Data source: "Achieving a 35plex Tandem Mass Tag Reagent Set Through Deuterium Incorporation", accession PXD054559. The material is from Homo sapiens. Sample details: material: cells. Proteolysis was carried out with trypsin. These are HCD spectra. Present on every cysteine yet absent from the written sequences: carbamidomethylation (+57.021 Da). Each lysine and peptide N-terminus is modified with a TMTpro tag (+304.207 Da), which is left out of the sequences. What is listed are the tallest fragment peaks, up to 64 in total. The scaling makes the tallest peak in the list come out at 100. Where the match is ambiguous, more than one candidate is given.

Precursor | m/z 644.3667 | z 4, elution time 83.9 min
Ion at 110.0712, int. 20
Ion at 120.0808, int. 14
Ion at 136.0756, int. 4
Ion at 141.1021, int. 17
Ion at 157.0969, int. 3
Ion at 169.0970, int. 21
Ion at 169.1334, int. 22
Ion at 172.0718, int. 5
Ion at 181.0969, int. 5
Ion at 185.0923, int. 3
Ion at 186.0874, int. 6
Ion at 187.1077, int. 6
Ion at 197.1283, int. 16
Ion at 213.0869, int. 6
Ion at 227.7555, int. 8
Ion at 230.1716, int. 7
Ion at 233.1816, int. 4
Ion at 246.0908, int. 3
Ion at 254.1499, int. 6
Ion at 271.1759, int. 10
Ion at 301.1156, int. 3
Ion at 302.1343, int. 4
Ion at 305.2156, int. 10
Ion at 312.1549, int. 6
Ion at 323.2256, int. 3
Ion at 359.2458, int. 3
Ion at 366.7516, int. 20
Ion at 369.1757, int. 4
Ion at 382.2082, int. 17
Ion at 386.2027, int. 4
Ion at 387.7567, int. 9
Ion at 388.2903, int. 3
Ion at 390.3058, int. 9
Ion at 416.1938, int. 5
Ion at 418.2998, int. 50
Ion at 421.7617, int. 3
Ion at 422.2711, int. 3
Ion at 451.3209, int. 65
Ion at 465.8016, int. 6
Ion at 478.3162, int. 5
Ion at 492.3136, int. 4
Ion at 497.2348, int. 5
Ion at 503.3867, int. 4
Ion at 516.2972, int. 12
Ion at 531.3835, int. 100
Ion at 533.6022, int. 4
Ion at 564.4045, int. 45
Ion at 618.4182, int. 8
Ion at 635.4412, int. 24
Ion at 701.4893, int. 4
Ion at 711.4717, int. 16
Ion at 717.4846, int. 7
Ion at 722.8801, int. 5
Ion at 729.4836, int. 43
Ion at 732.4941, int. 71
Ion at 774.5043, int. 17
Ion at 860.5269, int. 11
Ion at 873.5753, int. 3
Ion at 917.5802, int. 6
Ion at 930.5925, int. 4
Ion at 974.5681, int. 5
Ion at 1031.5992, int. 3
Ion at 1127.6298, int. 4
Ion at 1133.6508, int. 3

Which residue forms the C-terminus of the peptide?
It is lysine (K).

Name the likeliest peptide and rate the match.
ILPTMNGESVDPVGQPALK [almost certain, 99%]

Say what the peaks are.
451.32 y1 +K, 564.40 y2 +L, 635.44 y3 +A, 732.49 y4 +P, 366.75 y4++, 917.58 y6 +GQ, 418.30 b1 +I, 531.38 b2 +L, 729.48 b4 +PT, 860.53 b5 +M, 974.57 b6 +N, 1031.60 b7 +G, 618.42 y3-NH3, 422.27 y5-NH3++, 711.47 b4-H2O, 390.31 a1, 503.39 a2, 701.49 a4, 141.10 PA-CO internal, 157.10 VG internal, 169.10 PA internal, 169.13 PV-CO internal, 172.07 NG internal, 185.09 DP-CO internal, 186.09 GQ internal, 187.11 SV internal, 197.13 PV internal, 213.09 DP internal, 246.09 MN internal, 254.15 PVG internal, 301.12 NGE internal, 302.13 SVD internal, 312.15 VDP internal, 369.18 DPVG internal, 382.21 PVGQ internal, 305.22 tag ion

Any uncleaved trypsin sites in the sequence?
There are none.

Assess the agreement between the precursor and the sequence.
Expected m/z 644.3669; deviation -0.3 ppm.